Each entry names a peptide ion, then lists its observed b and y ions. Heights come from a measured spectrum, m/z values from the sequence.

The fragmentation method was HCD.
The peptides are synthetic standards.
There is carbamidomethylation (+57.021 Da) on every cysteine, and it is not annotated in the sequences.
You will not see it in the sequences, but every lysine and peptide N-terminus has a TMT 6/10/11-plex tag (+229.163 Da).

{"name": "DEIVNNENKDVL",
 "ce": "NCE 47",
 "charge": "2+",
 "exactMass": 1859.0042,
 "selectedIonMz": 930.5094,
 "ions": [[231.170, 60, "y2"], [345.197, 609, "b1"], [346.197, 70, "y3"], [474.240, 999, "b2"], [587.324, 330, "b3"], [686.392, 110, "b4"], [703.455, 20, "y4"], [800.435, 60, "b5"], [817.498, 10, "y5"], [914.478, 20, "b6"], [1043.521, 20, "b7"]]}

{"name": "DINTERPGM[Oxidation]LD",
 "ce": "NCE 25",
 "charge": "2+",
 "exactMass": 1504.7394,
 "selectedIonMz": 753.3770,
 "ions": [[247.129, 50, "y2"], [345.197, 549, "b1"], [352.673, 190, "y6^2"], [394.164, 50, "y3"], [458.281, 230, "b2"], [479.761, 280, "b6^2"], [548.238, 350, "y5"], [572.324, 110, "b3"], [630.316, 170, "b9^2"], [673.372, 250, "b4"], [686.858, 999, "b10^2"], [704.340, 180, "y6"], [802.414, 310, "b5"], [958.516, 160, "b6"], [1048.473, 100, "y9"], [1161.557, 190, "y10"]]}

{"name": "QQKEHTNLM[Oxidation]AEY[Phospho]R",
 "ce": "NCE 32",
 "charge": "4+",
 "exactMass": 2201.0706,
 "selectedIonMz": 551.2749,
 "ions": [[175.119, 110, "y1"], [370.554, 280, "b5^3"], [383.135, 90, "y5^2"], [404.236, 370, "b6^3"], [418.149, 240, "y2"], [422.276, 60, "b3^2"], [439.678, 100, "y6^2"], [442.251, 999, "b7^3"], [479.945, 729, "b8^3"], [486.798, 350, "b4^2"], [528.957, 500, "b9^3"], [547.191, 140, "y3"], [552.636, 50, "b10^3"], [555.327, 719, "b5^2"], [595.650, 60, "b11^3"], [605.851, 100, "b6^2"], [618.228, 849, "y4"], [662.872, 430, "b7^2"], [676.660, 90, "b12^3"], [719.414, 180, "b8^2"], [765.264, 410, "y5"], [878.348, 190, "y6"], [992.391, 90, "y7"]]}

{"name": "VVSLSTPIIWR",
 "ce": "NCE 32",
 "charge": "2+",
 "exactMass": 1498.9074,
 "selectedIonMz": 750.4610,
 "ions": [[175.119, 390, "y1"], [329.239, 899, "b1"], [361.198, 80, "y2"], [428.307, 470, "b2"], [474.282, 40, "y3"], [515.339, 200, "b3"], [628.423, 210, "b4"], [684.419, 160, "y5"], [715.455, 160, "b5"], [785.467, 100, "y6"], [816.503, 340, "b6"], [872.499, 310, "y7"], [985.583, 170, "y8"], [1026.640, 290, "b8"], [1072.615, 629, "y9"], [1139.724, 300, "b9"], [1171.683, 999, "y10"], [1325.803, 90, "b10"]]}

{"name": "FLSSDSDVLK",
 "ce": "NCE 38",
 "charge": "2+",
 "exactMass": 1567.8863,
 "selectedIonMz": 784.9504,
 "ions": [[376.276, 929, "y1"], [377.239, 999, "b1"], [489.360, 430, "y2"], [490.323, 440, "b2"], [577.355, 240, "b3"], [588.428, 539, "y3"], [664.387, 80, "b4"], [703.455, 80, "y4"], [779.414, 440, "b5"], [790.487, 340, "y5"], [866.446, 50, "b6"], [905.514, 70, "y6"], [981.473, 599, "b7"], [992.546, 120, "y7"], [1079.578, 170, "y8"], [1080.541, 220, "b8"], [1192.662, 130, "y9"], [1193.625, 140, "b9"]]}

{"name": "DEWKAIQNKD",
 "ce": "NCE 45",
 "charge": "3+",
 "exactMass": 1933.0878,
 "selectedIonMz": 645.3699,
 "ions": [[134.045, 20, "y1"], [345.197, 999, "b1"], [474.240, 889, "b2"], [491.303, 310, "y2"], [509.292, 470, "b4^2"], [544.811, 410, "b5^2"], [601.353, 160, "b6^2"], [605.346, 320, "y3"], [637.895, 40, "y7^2"], [660.319, 300, "b3"], [665.382, 120, "b7^2"], [722.403, 80, "b8^2"], [730.935, 70, "y8^2"], [733.404, 280, "y4"], [795.456, 40, "y9^2"], [846.488, 200, "y5"], [917.525, 230, "y6"], [1017.577, 140, "b4"], [1088.614, 80, "b5"], [1201.698, 40, "b6"]]}

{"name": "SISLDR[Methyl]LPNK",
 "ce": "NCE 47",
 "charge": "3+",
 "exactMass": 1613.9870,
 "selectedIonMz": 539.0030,
 "ions": [[294.189, 110, "y3^2"], [317.202, 490, "b1"], [376.276, 450, "y1"], [430.286, 280, "b2"], [435.790, 220, "y5^2"], [458.277, 140, "b6^2"], [490.319, 420, "y2"], [493.303, 30, "y6^2"], [517.318, 579, "b3"], [587.371, 999, "y3"], [630.402, 170, "b4"], [700.456, 140, "y4"], [745.429, 440, "b5"]]}